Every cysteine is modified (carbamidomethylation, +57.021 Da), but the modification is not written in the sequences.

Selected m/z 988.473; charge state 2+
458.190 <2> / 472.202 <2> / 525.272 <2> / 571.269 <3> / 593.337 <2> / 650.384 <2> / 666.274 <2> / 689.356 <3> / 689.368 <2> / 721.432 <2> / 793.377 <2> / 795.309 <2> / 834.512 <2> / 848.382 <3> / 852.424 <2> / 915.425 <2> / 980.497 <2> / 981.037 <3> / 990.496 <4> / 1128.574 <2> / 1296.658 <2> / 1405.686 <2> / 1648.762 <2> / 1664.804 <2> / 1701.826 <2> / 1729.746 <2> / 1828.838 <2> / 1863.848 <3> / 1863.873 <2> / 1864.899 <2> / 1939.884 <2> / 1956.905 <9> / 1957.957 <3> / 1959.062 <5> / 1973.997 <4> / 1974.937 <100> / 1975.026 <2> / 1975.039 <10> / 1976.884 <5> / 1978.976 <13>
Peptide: GEIDGVNYLYYNNSINK
Confidence in the match: highly likely, 90%
Modifications: none; Share of listed intensity explained: 8%; Cleavages seen: 5 of 16
Interpreted peaks: y(6) = 689.356 | y(7) = 852.424 | y(9) = 1128.574 | y(11) = 1405.686 | b(5) = 472.202 | b(6) = 571.269 | b(8) = 848.382

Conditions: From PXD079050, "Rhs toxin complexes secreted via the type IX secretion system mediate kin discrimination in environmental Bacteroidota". Taxonomy: Chryseobacterium nematophagum. The peptides result from digestion with trypsin. The data come from timsTOF HT.